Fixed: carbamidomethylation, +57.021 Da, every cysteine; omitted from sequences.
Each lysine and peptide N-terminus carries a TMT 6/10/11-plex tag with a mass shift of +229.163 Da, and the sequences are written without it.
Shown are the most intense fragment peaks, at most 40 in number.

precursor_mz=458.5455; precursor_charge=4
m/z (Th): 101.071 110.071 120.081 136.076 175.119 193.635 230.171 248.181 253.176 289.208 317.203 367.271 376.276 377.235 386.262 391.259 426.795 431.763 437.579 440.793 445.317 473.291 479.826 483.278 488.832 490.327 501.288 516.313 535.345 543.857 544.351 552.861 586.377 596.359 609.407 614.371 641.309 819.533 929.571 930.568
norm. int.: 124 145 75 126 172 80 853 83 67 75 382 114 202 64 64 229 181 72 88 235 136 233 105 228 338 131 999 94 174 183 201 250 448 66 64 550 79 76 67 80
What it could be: {"SPSLLQSGVKK": "99%"}
Mods: only the fixed ones
Protein match: Myb-binding protein 1A (Mybbp1a, Q7TPV4)
Taxon: Mus musculus
Observed mass: 1830.153 Da
Order taken from the database: P2-S3, G8-V9
Peak annotations: imm(Q) (101.071), tag ion (230.171), a(1) (289.208), b(1) (317.203), y(2)²⁺ (367.271), y(1) (376.276), a(2) (386.262), y(4)²⁺ (445.317), a(3) (473.291), y(5)-H2O²⁺ (479.826), b(3)-H2O (483.278), y(5)²⁺ (488.832), b(3) (501.288), y(6)-H2O²⁺ (543.857), y(6)-NH3²⁺ (544.351), y(6)²⁺ (552.861), a(4) (586.377), b(4)-H2O (596.359), y(7)²⁺ (609.407), b(4) (614.371)

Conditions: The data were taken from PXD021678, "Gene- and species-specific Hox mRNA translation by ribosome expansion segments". In terms of species, the sample is from Mus musculus. Experimental condition: strain: C3H/10T1/2; material: cell lysate; extract: 4xS1m aptamer RNA pulldown, RNase A eluate. For digestion, trypsin was used. The fragmentation method was HCD, and the measurements were made on LTQ Orbitrap Elite.